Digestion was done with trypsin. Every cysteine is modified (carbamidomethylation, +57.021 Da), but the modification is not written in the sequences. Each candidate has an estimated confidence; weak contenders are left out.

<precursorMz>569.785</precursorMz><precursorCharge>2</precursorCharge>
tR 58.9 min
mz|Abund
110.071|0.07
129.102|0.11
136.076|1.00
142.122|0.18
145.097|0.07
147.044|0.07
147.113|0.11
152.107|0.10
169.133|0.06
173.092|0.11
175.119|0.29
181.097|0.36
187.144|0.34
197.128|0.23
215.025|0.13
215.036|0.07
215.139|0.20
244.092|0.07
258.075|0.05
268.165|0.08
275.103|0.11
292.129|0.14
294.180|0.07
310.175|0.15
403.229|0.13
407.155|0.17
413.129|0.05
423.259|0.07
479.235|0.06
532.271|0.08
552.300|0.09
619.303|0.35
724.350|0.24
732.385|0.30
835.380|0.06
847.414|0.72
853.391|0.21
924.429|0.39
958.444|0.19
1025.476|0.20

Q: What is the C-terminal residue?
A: The residue is lysine (K).

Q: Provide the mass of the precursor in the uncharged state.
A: The expression (m/z − 1.00728) × 2 evaluates to 1137.555 Da.

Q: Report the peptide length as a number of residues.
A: The peptide is 10 residues long.

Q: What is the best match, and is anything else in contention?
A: LTAEGDELYK
Probability correct: 99%

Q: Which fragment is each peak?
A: y1 +K = 147.113 | y2 +Y = 310.175 | y3 +L = 423.259 | y4 +E = 552.300 | y6 +GD = 724.350 | y7 +E = 853.391 | y8 +A = 924.429 | y9 +T = 1025.476 | b2 +LT = 215.139 | y1-18 = 129.102 | y7-18 = 835.380 | b2-18 = 197.128 | b3-18 = 268.165 | a2 = 187.144 | internal TA-28 = 145.097 | internal TA = 173.092 | Imm-Y = 136.076

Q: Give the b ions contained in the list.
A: b2.

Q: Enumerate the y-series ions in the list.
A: y1, y2, y3, y4, y6, y7, y8 and y9.

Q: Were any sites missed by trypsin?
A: No, none.

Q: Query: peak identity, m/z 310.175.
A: Assignment for m/z 310.175: y2, i.e. the last 2 residues (YK), charge 1+.